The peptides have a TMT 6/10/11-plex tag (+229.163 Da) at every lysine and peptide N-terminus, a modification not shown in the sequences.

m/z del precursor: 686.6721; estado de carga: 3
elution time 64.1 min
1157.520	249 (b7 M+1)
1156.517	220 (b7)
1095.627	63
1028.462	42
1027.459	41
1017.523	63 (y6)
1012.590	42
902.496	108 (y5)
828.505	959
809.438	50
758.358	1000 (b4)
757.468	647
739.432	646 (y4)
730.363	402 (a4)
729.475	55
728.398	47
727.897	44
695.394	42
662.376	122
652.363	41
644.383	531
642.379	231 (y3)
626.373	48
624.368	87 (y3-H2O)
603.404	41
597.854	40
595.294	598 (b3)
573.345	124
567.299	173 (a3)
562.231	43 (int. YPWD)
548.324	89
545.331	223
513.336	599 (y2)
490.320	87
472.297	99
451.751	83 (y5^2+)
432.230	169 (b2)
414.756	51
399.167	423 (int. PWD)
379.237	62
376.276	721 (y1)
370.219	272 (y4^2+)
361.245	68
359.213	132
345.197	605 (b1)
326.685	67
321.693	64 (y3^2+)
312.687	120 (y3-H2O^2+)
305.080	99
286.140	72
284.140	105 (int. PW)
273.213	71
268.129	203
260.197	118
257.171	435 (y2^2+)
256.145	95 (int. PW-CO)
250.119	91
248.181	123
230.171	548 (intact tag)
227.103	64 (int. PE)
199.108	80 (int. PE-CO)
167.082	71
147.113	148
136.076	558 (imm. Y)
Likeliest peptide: DSYYPWDYPEHK [near certain]
Modified residues: only the fixed ones
Elemental formula: C92[13C]8H134N18[15N]2O27
Precursor error: +0.4 ppm
Share of listed intensity explained: 64%
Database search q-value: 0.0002
Measured neutral mass: 2056.994 Da
Order not fixed by the main ion series: P5-W6

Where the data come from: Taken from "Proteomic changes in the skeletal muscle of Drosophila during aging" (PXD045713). The sample material stems from Drosophila melanogaster. The sample: run type: fraction series; strain: w1118; material: thorax (skeletal muscle), male; mixed conditions: age 1 week and 8 weeks; fraction: 14. For digestion, trypsin was used. The spectra come from Orbitrap Fusion, and fragmentation was by HCD.